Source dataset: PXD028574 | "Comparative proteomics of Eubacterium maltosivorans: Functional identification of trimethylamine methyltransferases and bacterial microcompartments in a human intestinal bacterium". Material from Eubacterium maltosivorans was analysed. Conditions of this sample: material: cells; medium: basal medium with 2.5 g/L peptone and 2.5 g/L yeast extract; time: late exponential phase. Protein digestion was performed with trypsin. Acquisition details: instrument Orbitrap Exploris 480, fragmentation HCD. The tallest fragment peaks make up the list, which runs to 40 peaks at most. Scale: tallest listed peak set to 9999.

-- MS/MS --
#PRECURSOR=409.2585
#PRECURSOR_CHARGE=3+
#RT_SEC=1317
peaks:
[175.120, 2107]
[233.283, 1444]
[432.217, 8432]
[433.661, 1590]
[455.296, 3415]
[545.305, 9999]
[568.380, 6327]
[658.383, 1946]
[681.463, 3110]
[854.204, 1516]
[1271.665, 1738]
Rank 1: KVLGGLLIQER [secure, 99%]
PTMs: none | Error: -1.4 ppm | Source protein: Bifunctional purine biosynthesis protein PurH (purH, A0A4P9C793) | Protein's organism: Eubacterium maltosivorans | Order not shown by the fragments: K1-G5, Q9-E10
What each peak is: y1 +R = 175.120, y3 +QE = 432.217, y4 +I = 545.305, y5 +L = 658.383, b5 = 455.296, b6 +L = 568.380, b7 +L = 681.463